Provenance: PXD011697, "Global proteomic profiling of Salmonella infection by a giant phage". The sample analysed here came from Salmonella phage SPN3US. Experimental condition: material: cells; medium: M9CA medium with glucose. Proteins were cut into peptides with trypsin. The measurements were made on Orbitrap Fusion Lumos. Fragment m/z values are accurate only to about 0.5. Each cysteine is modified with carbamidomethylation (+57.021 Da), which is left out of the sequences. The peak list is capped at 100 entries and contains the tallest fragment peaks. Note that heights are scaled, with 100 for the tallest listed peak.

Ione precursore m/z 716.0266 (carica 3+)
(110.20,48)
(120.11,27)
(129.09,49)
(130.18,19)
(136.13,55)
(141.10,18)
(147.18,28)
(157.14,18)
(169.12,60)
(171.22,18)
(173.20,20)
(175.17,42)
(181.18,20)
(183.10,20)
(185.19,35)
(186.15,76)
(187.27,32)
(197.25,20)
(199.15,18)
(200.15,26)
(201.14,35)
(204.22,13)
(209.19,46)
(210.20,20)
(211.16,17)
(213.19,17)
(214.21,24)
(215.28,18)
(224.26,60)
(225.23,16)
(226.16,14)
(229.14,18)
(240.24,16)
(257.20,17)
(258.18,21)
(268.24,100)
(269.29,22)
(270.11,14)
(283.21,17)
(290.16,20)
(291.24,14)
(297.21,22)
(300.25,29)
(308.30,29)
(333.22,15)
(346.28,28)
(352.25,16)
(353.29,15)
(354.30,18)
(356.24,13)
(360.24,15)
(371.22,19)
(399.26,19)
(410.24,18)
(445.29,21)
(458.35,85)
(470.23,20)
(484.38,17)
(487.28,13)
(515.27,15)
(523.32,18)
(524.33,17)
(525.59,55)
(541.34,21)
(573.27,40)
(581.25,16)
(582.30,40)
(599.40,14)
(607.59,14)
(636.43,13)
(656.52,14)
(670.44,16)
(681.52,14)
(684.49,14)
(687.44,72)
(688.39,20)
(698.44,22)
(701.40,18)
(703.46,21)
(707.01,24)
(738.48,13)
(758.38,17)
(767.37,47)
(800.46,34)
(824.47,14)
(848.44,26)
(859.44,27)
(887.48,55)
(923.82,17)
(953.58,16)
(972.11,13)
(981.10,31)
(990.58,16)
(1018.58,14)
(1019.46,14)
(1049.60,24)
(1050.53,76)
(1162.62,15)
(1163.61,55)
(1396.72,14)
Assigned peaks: 110.20: H immonium | 136.13: Y immonium | 157.14: y(1)-18 | 169.12: b(2)-17 | 175.17: y(1) | 186.15: b(2) | 201.14: y(3)^2 | 300.25: b(3) | 371.22: a(4) | 399.26: b(4) | 458.35: y(4) | 525.59: y(9)^2 | 573.27: y(5) | 670.44: y(11)^2 or y(6)-17 | 687.44: y(6) | 688.39: y(6)+i | 767.37: y(13)^2 | 800.46: y(7) | 887.48: y(8) | 981.10: y(17)^2 | 1050.53: y(9) | 1396.72: y(12)
Candidate: GQNVTIHGW[+31.9898]AYSINDGLLR
ID confidence: 80%
Runners-up: other 20%